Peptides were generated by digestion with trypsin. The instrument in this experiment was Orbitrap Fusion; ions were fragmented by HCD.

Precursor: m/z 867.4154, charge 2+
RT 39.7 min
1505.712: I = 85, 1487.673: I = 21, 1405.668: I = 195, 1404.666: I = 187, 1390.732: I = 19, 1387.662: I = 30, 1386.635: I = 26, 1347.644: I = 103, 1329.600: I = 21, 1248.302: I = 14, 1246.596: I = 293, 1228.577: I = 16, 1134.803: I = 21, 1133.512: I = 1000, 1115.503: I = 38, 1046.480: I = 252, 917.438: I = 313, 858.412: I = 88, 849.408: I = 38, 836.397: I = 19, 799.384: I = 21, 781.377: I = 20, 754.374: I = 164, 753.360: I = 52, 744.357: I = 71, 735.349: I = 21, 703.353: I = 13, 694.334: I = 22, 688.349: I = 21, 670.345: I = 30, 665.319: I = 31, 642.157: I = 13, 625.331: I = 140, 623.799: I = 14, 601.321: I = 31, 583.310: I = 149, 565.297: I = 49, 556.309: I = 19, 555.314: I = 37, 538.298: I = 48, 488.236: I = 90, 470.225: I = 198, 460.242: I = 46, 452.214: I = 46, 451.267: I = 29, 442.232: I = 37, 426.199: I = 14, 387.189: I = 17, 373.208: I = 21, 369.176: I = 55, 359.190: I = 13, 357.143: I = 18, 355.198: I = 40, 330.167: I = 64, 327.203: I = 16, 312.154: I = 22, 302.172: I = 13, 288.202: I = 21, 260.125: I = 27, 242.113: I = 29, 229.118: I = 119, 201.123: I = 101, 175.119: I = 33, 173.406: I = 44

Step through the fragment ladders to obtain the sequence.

Precursor at m/z 867.4154 and 2+, hence neutral mass 1732.816 Da.

Reading from the C-terminal end, the y series starts at water plus a proton (19.018):
y1 175.119: +156.101 = R
y2 288.202: +113.083 = L/I
y3 451.267: +163.065 = Y
y4 538.298: +87.031 = S
y5 625.331: +87.033 = S
y6 754.374: +129.043 = E
y7 917.438: +163.064 = Y
y8 1046.480: +129.042 = E
y9 1133.512: +87.032 = S
y10 1246.596: +113.084 = L/I
y11 1347.644: +101.048 = T
y12 1404.666: +57.022 = G
y13 1505.712: +101.046 = T
From the last y ion to the whole peptide (MH+): 228.11 = maybe D + L/I, or E + V, or M + P; order not shown

b ions in order from the N-terminus, measured from a proton (1.007):
b2 229.118: +228.111 = maybe D + L/I, or E + V, or M + P; order not shown
b3 330.167: +101.049 = T
b4 387.189: +57.022 = G
b5 488.236: +101.047 = T
b6 601.321: +113.085 = L/I
b7 688.349: +87.028 = S

What the steps support is <gap 228.111>TGTLSEYESSYLR; they leave the rest open. Leu and Ile weigh the same, so both are written L.

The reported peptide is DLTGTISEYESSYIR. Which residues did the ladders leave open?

- DL: calculated 228.111, observed 228.111
Its calculated mass is 1732.816 Da, and the precursor gives 1732.816.

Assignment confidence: 99%
Fragment matches:
mz,ion
175.119,y1+
201.123,a2+
229.118,b2+
242.113,internal-TGT-H2O
260.125,internal-TGT
288.202,y2+
302.172,a3+
312.154,b3-H2O+
330.167,b3+
359.190,a4+
369.176,b4-H2O+
373.208,internal-LTGT
387.189,b4+
451.267,y3+
460.242,a5+
470.225,b5-H2O+
488.236,b5+
538.298,y4+
583.310,b6-H2O+
601.321,b6+
623.799,y10++
625.331,y5+
665.319,y11-H2O++
670.345,b7-H2O+
688.349,b7+
744.357,y13-H2O++
753.360,y13++
754.374,y6+
799.384,b8-H2O+
858.412,precursor-H2O++
917.438,y7+
1046.480,y8+
1115.503,y9-H2O+
1133.512,y9+
1228.577,y10-H2O+
1246.596,y10+
1347.644,y11+
1404.666,y12+
1405.668,y12+ M+1
1505.712,y13+